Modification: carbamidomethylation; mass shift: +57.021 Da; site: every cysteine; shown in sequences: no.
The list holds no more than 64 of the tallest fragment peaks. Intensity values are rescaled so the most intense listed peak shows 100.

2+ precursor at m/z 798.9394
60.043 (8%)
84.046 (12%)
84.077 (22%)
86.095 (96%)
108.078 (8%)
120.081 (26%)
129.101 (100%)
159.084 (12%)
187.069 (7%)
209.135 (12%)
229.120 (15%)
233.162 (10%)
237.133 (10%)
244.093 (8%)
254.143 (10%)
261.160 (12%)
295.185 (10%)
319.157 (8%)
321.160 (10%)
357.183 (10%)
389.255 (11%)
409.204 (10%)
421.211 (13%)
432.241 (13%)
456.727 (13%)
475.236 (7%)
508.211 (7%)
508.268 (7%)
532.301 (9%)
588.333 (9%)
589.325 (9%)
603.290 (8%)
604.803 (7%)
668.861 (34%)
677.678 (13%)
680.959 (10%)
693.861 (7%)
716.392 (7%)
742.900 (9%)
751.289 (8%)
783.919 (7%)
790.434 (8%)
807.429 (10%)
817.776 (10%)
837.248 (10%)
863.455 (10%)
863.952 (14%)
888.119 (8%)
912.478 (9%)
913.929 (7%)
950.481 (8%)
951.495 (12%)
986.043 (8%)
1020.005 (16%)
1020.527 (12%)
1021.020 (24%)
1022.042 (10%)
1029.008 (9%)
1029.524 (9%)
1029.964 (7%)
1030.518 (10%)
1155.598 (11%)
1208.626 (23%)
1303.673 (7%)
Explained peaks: 409.204 y3; 508.268 y4; 1208.626 y10; 604.803 y10²⁺; 668.861 y11²⁺; 261.160 b2; 389.255 b3; 1303.673 b11; 129.101 y1-H2O; 589.325 y5-H2O; 233.162 a2; 790.434 p-NH3²⁺; 86.095 imm L/I; 120.081 imm F
Plausible peptides: {"LFKPFDELVVDFK": 0.90}
Calculated mass: 1595.8599 Da
Mass error: +2.7 ppm
Intensity explained: 41%
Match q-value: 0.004
Protein: Protein disulfide-isomerase (L484_013361, W9R743)
Location: 214-226
Precursor neutral mass: 1595.864 Da

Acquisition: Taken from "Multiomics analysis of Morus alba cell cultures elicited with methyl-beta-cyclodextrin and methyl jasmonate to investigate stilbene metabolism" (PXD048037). The sample was prepared from Morus alba. Experimental condition: material: suspension culture cells; extract: total protein, phenol extraction, tryptic digest; treatment: control (unelicited); time: 72 h. Digested with trypsin. These are CID spectra acquired on 6550 iFunnel Q-TOF LC/MS.